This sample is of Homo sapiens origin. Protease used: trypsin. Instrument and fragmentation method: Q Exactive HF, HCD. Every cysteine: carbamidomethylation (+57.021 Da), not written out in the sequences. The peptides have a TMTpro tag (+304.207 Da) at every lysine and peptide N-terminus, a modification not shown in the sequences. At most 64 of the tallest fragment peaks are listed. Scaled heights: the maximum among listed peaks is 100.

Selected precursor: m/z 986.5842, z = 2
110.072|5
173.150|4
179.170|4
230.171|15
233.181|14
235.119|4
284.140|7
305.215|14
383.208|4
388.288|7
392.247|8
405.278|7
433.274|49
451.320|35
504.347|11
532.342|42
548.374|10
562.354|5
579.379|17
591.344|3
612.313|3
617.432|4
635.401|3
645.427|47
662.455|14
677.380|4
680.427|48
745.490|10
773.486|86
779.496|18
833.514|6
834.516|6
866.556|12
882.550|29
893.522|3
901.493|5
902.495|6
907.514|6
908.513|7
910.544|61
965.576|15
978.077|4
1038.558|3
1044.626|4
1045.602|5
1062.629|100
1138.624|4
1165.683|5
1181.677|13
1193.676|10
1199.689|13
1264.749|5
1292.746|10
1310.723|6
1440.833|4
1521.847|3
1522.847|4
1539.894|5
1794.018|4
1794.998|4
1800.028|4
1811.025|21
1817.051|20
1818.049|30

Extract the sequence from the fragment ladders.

In neutral form, the 2+ precursor at m/z 986.5842 has a mass of 1971.154 Da.

With water plus a proton (19.018) as the starting point, the y ladder from the C-terminus reads:
y1 451.320: +432.302 = K(+304.21)
y2 579.379: +128.059 = Q
y3 680.427: +101.048 = T
y4 779.496: +99.069 = V
y5 965.576: +186.080 = W
y6 1062.629: +97.053 = P
y7 1199.689: +137.060 = H
y9 1440.833: +241.144 = a gap consistent with L/I + Q
y10 1539.894: +99.061 = V
From the end of the y ladder to the whole peptide (MH+): 432.27 = Q with the terminal +304.21

In the b series, reading runs from the N-terminus and begins at a proton (1.007):
b1 433.274: +432.267 = Q with the terminal +304.21
b2 532.342: +99.068 = V
b3 645.427: +113.085 = L/I
b4 773.486: +128.059 = Q
b5 910.544: +137.058 = H
b7 1193.676: +283.132 = a gap consistent with P + W
b8 1292.746: +99.070 = V
b10 1521.847: +229.101 = a gap consistent with Q + T
Going from the last b ion to the whole peptide (MH+ minus water): 432.30 = K(+304.21)

Record: peptide QVLQHPWVTQK, matched; mass 1971.155 Da, calculated. Note that the steps do not separate L from I.

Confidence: 0.99
Peaks accounted for: H immonium = 110.072 | HP internal = 235.119 | PW internal = 284.140 | whole tag = 305.215 | PWV internal = 383.208 | a1 = 405.278 | b1 = 433.274 | y1 = 451.320 | a2 = 504.347 | b2 = 532.342 | y2-NH3 = 562.354 | y2 = 579.379 | y7-H2O²⁺ = 591.344 | PWVTQ internal = 612.313 | a3 = 617.432 | b3 = 645.427 | y3 = 680.427 | a4 = 745.490 | b4 = 773.486 | y4 = 779.496 | a5 = 882.550 | b5-NH3 = 893.522 | b5 = 910.544 | y5 = 965.576 | prec-NH3²⁺ = 978.077 | y6-H2O = 1044.626 | y6-NH3 = 1045.602 | y6 = 1062.629 | a7 = 1165.683 | y7-H2O = 1181.677 | b7 = 1193.676 | y7 = 1199.689 | a8 = 1264.749 | b8 = 1292.746 | y8-NH3 = 1310.723 | y9 = 1440.833 | b10 = 1521.847 | b10+i = 1522.847 | y10 = 1539.894